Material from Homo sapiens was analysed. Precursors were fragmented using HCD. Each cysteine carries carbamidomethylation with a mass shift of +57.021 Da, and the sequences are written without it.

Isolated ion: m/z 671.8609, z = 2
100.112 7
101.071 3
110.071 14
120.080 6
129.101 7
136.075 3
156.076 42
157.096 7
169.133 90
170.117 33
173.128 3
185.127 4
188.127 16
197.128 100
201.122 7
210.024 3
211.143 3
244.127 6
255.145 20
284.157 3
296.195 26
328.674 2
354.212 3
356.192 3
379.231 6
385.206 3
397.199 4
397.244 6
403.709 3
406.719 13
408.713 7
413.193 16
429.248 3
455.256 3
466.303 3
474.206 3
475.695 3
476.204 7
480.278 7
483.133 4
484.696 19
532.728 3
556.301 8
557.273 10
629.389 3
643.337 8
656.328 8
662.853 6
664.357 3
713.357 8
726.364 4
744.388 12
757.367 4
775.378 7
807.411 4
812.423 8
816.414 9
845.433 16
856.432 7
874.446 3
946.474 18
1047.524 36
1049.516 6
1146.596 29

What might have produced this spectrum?
* PVVTTTTSTTVVH (0.99)

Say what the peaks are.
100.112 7 ?
101.071 3 ?
110.071 14 imm(H)
120.080 6 ?
129.101 7 ?
136.075 3 ?
156.076 42 y_1
157.096 7 ?
169.133 90 a_2
170.117 33 ?
173.128 3 int(VT-CO)
185.127 4 ?
188.127 16 ?
197.128 100 b_2
201.122 7 int(VT)
210.024 3 ?
211.143 3 ?
244.127 6 ?
255.145 20 y_2
284.157 3 ?
296.195 26 b_3
328.674 2 ?
354.212 3 y_3
356.192 3 ?
379.231 6 b_4-H2O
385.206 3 ?
397.199 4 ?
397.244 6 b_4
403.709 3 ?
406.719 13 ?
408.713 7 ?
413.193 16 ?
429.248 3 ?
455.256 3 y_4
466.303 3 ?
474.206 3 ?
475.695 3 ?
476.204 7 ?
480.278 7 b_5-H2O
483.133 4 ?
484.696 19 ?
532.728 3 ?
556.301 8 y_5
557.273 10 ?
629.389 3 ?
643.337 8 y_6
656.328 8 ?
662.853 6 precursor-H2O++
664.357 3 ?
713.357 8 ?
726.364 4 ?
744.388 12 y_7
757.367 4 ?
775.378 7 ?
807.411 4 ?
812.423 8 ?
816.414 9 ?
845.433 16 y_8
856.432 7 ?
874.446 3 ?
946.474 18 y_9
1047.524 36 y_10
1049.516 6 ?
1146.596 29 y_11

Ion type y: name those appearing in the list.
y1, y2, y3, y4, y5, y6, y7, y8, y9, y10 and y11.

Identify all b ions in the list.
b2, b3 and b4.

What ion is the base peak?
The ion at m/z 197.128 is b_2, corresponding to the first 2 residues (PV), charge 1+.

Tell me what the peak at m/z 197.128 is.
That's b_2 at m/z 197.128, in other words the first 2 residues (PV), charge 1+.